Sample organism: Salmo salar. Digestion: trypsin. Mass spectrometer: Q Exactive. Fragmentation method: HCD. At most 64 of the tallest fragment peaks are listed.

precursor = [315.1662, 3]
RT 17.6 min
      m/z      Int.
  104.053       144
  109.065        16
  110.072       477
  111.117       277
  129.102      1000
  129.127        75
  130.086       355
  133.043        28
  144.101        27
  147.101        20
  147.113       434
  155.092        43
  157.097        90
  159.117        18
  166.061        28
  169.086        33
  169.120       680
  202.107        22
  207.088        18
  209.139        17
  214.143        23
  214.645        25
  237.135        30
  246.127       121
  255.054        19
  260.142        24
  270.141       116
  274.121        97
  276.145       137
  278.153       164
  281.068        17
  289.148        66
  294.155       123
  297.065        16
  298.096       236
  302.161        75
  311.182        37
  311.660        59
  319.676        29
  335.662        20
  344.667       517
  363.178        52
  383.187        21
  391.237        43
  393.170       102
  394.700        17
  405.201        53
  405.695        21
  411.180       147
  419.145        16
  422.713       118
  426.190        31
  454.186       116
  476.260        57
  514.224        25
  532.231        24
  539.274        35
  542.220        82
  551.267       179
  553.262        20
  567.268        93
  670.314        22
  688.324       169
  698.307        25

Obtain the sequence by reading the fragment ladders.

The precursor is at m/z 315.1662, its charge is 3+, and its neutral mass is 942.477 Da.

From the C-terminus, the y series, with water plus one proton (19.018) as its origin:
y1 147.113: +128.095 = K
y2 278.153: +131.040 = M
y3 391.237: +113.084 = L/I
y4 551.267: +160.030 = C(+57.02)
y5 688.324: +137.057 = H
From the final y ion to the whole peptide (MH+): 255.16 = a gap (could be R + V, in either order)

Sequence with mass gaps: <gap 255.16>HC[Carbamidomethyl]LMK. Mass does not tell L from I, so L stands for either.

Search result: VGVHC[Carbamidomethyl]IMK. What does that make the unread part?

255.16: VGV, 255.158 by calculation
Total: 942.478 Da calculated, 942.477 Da from the precursor.

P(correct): 0.99
Interpreted peaks: 129.102 = a(2)+, 344.667 = y(5)++, 110.072 = imm(H), 147.113 = y(1)+, 130.086 = y(1)-NH3+, 298.096 = int HC[Carbamidomethyl], 551.267 = y(4)+, 688.324 = y(5)+, 278.153 = y(2)+, 411.180 = int HC[Carbamidomethyl]I, 104.053 = imm(M), 294.155 = int GVH, 246.127 = int C[Carbamidomethyl]I-CO, 422.713 = y(7)++, 454.186 = int GVHC[Carbamidomethyl], 274.121 = int C[Carbamidomethyl]I, 157.097 = b(2)+, 542.220 = int HC[Carbamidomethyl]IM, 391.237 = y(3)+, 237.135 = int VH, 133.043 = imm(C(cam)), 260.142 = y(2)-H2O+, 209.139 = int VH-CO